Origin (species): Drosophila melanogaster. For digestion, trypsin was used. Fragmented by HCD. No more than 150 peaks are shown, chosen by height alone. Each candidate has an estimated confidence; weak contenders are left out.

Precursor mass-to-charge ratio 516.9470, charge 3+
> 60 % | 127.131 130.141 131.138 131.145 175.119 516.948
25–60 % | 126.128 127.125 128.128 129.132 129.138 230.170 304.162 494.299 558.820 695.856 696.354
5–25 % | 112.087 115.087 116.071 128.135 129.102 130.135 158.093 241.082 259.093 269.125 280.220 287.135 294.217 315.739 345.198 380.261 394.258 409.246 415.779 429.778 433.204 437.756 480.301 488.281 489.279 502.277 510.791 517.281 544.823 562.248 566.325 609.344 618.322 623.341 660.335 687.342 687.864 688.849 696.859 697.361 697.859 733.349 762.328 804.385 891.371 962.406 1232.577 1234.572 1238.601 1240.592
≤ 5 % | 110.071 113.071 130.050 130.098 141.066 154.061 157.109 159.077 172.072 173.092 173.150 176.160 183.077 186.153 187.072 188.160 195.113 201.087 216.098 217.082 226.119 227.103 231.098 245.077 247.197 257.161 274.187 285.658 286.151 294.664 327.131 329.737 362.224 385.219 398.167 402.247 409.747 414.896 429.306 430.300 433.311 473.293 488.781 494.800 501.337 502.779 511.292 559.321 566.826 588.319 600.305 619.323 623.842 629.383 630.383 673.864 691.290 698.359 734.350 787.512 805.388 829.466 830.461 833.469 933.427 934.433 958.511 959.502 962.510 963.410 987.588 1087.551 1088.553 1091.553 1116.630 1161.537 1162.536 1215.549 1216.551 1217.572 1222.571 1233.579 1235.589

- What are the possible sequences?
  (tmt)-K(tmt)AEAEEEER, almost certain

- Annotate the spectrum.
  m/z 175.119: y1
m/z 304.162: y2
m/z 433.204: y3
m/z 562.248: y4
m/z 691.290: y5
m/z 762.328: y6
m/z 891.371: y7
m/z 962.406: y8
m/z 294.217: b1(2+)
m/z 329.737: b2(2+)
m/z 787.512: b3
m/z 394.258: b3(2+)
m/z 429.778: b4(2+)
m/z 987.588: b5
m/z 494.299: b5(2+)
m/z 1116.630: b6
m/z 558.820: b6(2+)
m/z 623.341: b7(2+)
m/z 687.864: b8(2+)
m/z 157.109: y1-H2O
m/z 158.093: y1-NH3
m/z 286.151: y2-H2O
m/z 287.135: y2-NH3
m/z 516.948: prec(3+)
m/z 112.087: Imm-R-NH3
m/z 230.170: cleaved tag
m/z 126.128: reporter ion
m/z 127.125: reporter ion
m/z 127.131: reporter ion
m/z 128.128: reporter ion
m/z 128.135: reporter ion
m/z 129.132: reporter ion
m/z 129.138: reporter ion
m/z 130.135: reporter ion
m/z 130.141: reporter ion
m/z 131.138: reporter ion
m/z 131.145: reporter ion
m/z 494.800: b5(2+) iso1
m/z 517.281: prec(3+) iso1
m/z 559.321: b6(2+) iso1
m/z 623.842: b7(2+) iso1
m/z 963.410: y8 iso1

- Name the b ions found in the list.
  b1, b2, b3, b4, b5, b6, b7 and b8.

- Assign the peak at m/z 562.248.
  It is y4 at m/z 562.248: the last 4 residues (EEER), charge 1+.